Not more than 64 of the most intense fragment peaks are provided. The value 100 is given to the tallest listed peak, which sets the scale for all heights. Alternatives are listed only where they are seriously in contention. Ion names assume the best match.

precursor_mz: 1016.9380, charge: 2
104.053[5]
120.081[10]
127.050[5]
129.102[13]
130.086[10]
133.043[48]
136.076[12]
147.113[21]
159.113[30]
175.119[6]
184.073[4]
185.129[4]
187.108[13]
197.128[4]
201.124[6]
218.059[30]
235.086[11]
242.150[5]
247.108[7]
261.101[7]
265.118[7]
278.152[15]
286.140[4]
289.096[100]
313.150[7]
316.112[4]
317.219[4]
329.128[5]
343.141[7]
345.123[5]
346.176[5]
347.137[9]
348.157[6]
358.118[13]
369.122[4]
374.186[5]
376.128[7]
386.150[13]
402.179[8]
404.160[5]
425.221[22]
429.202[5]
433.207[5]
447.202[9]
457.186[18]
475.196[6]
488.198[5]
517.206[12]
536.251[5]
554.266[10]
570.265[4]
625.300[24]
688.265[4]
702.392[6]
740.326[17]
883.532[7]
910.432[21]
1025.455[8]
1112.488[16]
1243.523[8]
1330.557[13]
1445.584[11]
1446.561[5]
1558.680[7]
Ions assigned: 147.11 y1, 278.15 y2, 425.22 y3, 554.27 y4, 625.30 y5, 740.33 y6, 910.43 y8, 1025.46 y9, 1112.49 y10, 1243.52 y11, 1330.56 y12, 1445.58 y13, 1558.68 y14, 187.11 b2, 347.14 b3, 404.16 b4, 475.20 b5, 129.10 y1-H2O, 130.09 y1-NH3, 536.25 y4-H2O, 329.13 b3-H2O, 386.15 b4-H2O, 457.19 b5-H2O, 570.27 b6-H2O, 159.11 a2, 447.20 a5, 185.13 int(AL), 218.06 int(C(+57.02)G), 242.15 int(GAL), 286.14 int(DGL), 289.10 int(C(+57.02)GA), 316.11 int(DAE), 348.16 int(AEF), 402.18 int(C(+57.02)GAL), 104.05 imm M, 120.08 imm F, 133.04 imm C(cam)
Possible peptides: {"SVC(+57.02)GALDSMSDGLDAEFMK": "99%"}
Modifications: carbamidomethylation on C3; Monoisotopic mass: 2031.8588 Da; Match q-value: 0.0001; From protein: Karyopherin Kap123 (NCU05650, Q7S610); Neutral mass: 2031.861 Da; Order not fixed by the main ion series: S1-V2, G12-L13

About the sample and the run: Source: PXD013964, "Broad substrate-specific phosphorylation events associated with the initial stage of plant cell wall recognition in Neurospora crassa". Source organism: Neurospora crassa. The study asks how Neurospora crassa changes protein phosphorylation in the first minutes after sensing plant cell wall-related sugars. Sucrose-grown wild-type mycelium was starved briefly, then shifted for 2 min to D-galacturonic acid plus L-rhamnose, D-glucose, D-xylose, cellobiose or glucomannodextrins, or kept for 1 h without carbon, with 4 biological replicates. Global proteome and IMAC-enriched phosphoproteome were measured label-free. Conditions of this sample: strain: FGSC 2489; genotype: wild type; medium: Vogel's salts, pre-grown on 2% sucrose; treatment: glucomannodextrins; dose: 2 mM; time: 2 minute. Protease: trypsin. The instrument in this experiment was Q Exactive.